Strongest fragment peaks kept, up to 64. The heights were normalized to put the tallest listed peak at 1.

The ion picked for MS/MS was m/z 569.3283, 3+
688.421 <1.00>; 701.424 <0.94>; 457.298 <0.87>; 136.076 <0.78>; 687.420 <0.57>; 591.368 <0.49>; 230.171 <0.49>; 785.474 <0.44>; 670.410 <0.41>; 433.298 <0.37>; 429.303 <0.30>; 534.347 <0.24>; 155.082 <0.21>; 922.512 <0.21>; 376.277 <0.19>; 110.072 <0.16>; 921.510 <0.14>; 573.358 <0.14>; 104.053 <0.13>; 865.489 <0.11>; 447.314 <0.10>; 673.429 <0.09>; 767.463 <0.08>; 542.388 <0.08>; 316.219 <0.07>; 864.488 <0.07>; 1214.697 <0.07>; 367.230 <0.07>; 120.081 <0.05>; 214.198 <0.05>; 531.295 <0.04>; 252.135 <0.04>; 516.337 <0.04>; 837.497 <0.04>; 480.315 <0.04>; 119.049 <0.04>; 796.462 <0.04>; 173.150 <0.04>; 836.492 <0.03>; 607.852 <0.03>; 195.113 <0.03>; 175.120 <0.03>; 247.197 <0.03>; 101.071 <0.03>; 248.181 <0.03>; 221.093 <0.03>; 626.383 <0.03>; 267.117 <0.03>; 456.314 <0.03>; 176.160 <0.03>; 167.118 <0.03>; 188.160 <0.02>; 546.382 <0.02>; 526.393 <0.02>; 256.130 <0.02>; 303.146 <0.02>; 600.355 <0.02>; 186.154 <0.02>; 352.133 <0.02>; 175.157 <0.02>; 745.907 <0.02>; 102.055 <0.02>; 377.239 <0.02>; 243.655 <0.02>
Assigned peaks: imm. M at 104.053; imm. Y at 136.076; internal-GP at 155.082; internal-PP-CO at 167.118; internal-PP at 195.113; internal-YG at 221.093; intact tag at 230.171; internal-GPP at 252.135; internal-PGT at 256.130; a1 at 316.219; internal-MYG at 352.133; y1 at 376.277; a2 at 429.303; y2 at 433.298; b2 at 457.298; y3-H2O at 516.337; y3 at 534.347; a3 at 542.388; y4-H2O at 573.358; y4 at 591.368; y5-H2O at 670.410; a4 at 673.429; y5 at 688.421; b4 at 701.424; y6-H2O at 767.463; y6 at 785.474; a5 at 836.492; b5 at 864.488; b6 at 921.510
Candidate: [+229.1629]-NILMYGPPGTGK[+229.1629] (secure)
Modified residues: a TMT 6/10/11-plex tag on the N-terminus and a TMT 6/10/11-plex tag on K12
Monoisotopic mass: 1704.9639 Da
Error: -0.5 ppm
Source protein: ATPase family AAA domain-containing protein 3A (ATAD3A, Q9NVI7)
Organism: Homo sapiens
Measured neutral mass: 1704.963 Da
Residues the ladder does not order: N1-I2, L3-M4

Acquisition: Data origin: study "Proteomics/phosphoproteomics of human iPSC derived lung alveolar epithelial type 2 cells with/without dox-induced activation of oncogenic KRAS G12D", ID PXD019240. The sample was prepared from Homo sapiens. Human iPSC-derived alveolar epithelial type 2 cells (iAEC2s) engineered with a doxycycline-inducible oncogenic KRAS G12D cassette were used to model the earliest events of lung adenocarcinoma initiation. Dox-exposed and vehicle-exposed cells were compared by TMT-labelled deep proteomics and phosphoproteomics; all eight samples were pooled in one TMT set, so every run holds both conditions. Experimental condition: strain: iPSC line with NKX2-1 GFP and SFTPC tdTomato reporters; material: iPSC-derived alveolar epithelial type 2 cells; genotype: doxycycline-inducible KRAS G12D in AAVS1; extract: whole proteome; tmt mix: doxycycline vs vehicle. Protein cleavage by trypsin. The data come from Q Exactive HF-X. The peak lists were processed by MaxQuant, which moves fragments of known charge to their 1+ m/z.